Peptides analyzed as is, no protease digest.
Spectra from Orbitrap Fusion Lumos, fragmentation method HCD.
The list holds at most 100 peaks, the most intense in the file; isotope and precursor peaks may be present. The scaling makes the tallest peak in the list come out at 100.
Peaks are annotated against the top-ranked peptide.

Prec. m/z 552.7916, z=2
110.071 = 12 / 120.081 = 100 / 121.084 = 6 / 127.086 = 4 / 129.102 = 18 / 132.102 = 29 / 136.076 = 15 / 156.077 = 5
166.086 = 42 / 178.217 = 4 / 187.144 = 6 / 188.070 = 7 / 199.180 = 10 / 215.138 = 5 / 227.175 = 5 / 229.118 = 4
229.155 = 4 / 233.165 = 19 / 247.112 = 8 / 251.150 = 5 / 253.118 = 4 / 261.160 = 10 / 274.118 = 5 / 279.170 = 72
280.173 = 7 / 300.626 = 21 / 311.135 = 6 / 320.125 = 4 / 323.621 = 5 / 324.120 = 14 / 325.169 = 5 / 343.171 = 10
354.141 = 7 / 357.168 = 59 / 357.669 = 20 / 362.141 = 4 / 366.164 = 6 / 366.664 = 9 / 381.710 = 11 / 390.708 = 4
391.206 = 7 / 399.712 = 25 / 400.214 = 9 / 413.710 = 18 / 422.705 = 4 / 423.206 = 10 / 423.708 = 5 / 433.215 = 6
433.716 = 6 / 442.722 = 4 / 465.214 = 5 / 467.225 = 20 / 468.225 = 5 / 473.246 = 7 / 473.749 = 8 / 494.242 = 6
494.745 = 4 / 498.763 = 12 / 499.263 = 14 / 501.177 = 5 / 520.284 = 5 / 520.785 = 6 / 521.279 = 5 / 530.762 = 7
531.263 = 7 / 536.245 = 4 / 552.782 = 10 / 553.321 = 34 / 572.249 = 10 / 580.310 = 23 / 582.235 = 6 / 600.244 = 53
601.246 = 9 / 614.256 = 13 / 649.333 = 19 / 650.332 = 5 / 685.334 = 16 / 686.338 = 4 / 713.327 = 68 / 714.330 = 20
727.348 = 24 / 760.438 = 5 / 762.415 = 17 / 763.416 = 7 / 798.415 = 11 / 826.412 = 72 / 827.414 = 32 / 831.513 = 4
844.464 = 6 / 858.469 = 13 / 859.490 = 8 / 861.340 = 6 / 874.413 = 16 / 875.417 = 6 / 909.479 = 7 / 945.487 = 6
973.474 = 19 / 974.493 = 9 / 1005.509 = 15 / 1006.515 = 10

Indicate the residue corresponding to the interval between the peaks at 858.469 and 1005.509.
The gap comes to 147.040. The residue that fits is methionine (M) with oxidation, residue mass 147.035.

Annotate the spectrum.
132.10 is y1 +L | 279.17 is y2 +F | 858.47 is y7 | 1005.51 is y8 +M(+15.99) | 247.11 is b2 +VM(+15.99) | 362.14 is b3 +D | 600.24 is b5 +TH | 300.63 is b5(2+) | 713.33 is b6 +L | 357.17 is b6(2+) | 826.41 is b7 +L | 413.71 is b7(2+) | 973.47 is b8 +F | 261.16 is y2-18 | 536.25 is b5-64 | 582.24 is b5-18 | 649.33 is b6-64 | 762.42 is b7-64 | 909.48 is b8-64 | 572.25 is a5 | 685.33 is a6 | 798.42 is a7 | 945.49 is a8 | 199.18 is LL-28 internal | 227.18 is LL internal | 251.15 is HL internal | 354.14 is DTH internal | 467.23 is DTHL internal | 501.18 is M(+15.99)DTH internal | 110.07 is imm H | 120.08 is imm F | 121.08 is imm F 13C | 280.17 is y2 13C | 357.67 is b6(2+) 13C | 468.23 is DTHL internal 13C | 601.25 is b5 13C | 650.33 is b6-64 13C | 686.34 is a6 13C | 714.33 is b6 13C | 763.42 is b7-64 13C | 827.41 is b7 13C | 1006.52 is y8 13C

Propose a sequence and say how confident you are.
VM(+15.99)DTHLLFL
Estimated confidence: 98%

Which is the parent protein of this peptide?
Glycerate kinase (GLYCTK, Q8IVS8), residues 512 to 520.

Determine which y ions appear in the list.
y1, y2, y7 and y8.

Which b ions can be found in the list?
b2, b3, b5, b6, b7 and b8.